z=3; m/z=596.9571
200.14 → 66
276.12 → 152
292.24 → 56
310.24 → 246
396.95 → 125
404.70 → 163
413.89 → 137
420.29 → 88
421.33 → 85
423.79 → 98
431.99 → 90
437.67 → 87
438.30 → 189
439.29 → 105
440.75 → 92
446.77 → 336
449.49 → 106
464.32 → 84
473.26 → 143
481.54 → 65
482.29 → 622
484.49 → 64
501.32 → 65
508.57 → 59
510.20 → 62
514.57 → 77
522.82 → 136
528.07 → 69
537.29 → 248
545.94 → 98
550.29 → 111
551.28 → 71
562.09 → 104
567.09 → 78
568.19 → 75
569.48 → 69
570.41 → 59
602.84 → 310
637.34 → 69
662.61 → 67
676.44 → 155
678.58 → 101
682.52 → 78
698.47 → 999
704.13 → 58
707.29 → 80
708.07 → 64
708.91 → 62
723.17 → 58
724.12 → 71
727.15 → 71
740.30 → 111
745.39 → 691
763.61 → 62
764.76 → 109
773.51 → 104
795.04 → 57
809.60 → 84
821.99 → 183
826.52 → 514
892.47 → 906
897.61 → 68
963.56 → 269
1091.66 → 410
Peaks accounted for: y(2)-18 at 292.24, y(2) at 310.24, y(6)^2 at 413.89, y(3)-18 at 420.29, y(3) at 438.30, b(7)^2 at 446.77, y(7)^2 at 449.49, b(8)-18^2 or a(4) at 473.26, b(8)^2 at 482.29, b(4) at 501.32, y(8)^2 at 522.82, b(9)-18^2 at 537.29, b(10)^2 at 602.84, b(11)^2 at 676.44, y(5) at 698.47, y(11)^2 at 723.17, b(12)^2 at 740.30, b(6) at 745.39, y(12)^2 at 773.51, b(13)^2 at 821.99, y(6) at 826.52, b(7) at 892.47, y(7) at 897.61, b(8) at 963.56, b(9) at 1091.66
Ranked matches:
- [Formyl]-SQTRDEFAQLFQYK - favoured, 75%
- S[Formyl]QTRDEFAQLFQYK - outside chance, 10%
Localization is not certain.

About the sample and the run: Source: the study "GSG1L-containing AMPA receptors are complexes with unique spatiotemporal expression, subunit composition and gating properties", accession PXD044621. The analysed material came from Rattus norvegicus. Recorded for this sample: material: brain membranes; extract: affinity purified protein complexes, in-gel tryptic digest. Enzyme used for proteolysis: trypsin. The mass spectrometer used for acquisition was LTQ Orbitrap Elite. Fragment tolerance: 0.5 m/z.